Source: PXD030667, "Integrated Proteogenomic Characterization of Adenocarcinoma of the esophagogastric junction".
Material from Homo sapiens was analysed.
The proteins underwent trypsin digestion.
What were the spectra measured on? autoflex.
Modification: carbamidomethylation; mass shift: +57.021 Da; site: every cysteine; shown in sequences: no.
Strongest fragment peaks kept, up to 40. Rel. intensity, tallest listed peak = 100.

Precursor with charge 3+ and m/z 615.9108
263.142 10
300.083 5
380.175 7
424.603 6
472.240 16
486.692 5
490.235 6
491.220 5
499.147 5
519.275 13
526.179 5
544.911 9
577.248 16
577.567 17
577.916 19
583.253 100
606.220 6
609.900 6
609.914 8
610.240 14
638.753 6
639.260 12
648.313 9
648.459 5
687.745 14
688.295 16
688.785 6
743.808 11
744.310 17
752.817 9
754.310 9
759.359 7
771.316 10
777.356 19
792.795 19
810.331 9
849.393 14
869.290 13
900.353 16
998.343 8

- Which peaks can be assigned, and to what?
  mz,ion
519.275,y4
648.313,y5 +E
777.356,y6 +E
687.745,y11++
577.567,y14+++ +KEV
472.240,b4
869.290,b7 +S[Phospho]DD
998.343,b8 +E
792.795,b13++
759.359,y6-H2O
380.175,y6-H2O++
638.753,y11-H3PO4++
688.295,y12-H3PO4++
752.817,y13-H3PO4++
771.316,b7-H3PO4
900.353,b8-H3PO4
526.179,b9-H2O++
743.808,b13-H3PO4++
583.253,precursor-H3PO4+++
609.914,precursor-H2O+++
610.240,precursor-NH3+++
744.310,b13-H3PO4++ isotope

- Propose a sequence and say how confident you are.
  DKEVS[Phospho]DDEAEEKEDK, very strong, 99%